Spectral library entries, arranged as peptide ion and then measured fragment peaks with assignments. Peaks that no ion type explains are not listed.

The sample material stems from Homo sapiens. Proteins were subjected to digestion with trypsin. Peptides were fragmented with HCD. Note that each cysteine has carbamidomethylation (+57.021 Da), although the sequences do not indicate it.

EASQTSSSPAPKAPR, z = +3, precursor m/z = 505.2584
173.092 23 a2
183.076 15 b2-H2O
185.092 4 int(SP)
198.087 10 int(SQ-H2O)
201.087 13 b2
216.098 24 int(SQ)
269.124 11 int(ASQ-H2O)
270.107 12 b3-H2O
272.170 4 y2
284.681 16 y5++
287.133 10 int(ASQ)
343.207 3 y3
368.726 51 y7++
398.163 5 b4-H2O
412.242 34 y8++
455.757 29 y9++
490.266 6 y10-H2O++
499.215 7 b5-H2O
499.275 84 y10++
540.796 4 y11-H2O++
549.798 100 y11++
568.356 48 y5
604.820 5 y12-H2O++
605.315 33 y12-NH3++
613.828 11 y12++
639.386 5 y6
648.328 5 y13-H2O++
657.341 24 y13++
736.446 52 y7
823.469 5 y8
910.512 12 y9
997.534 4 y10
1098.585 4 y11
ID confidence: 99%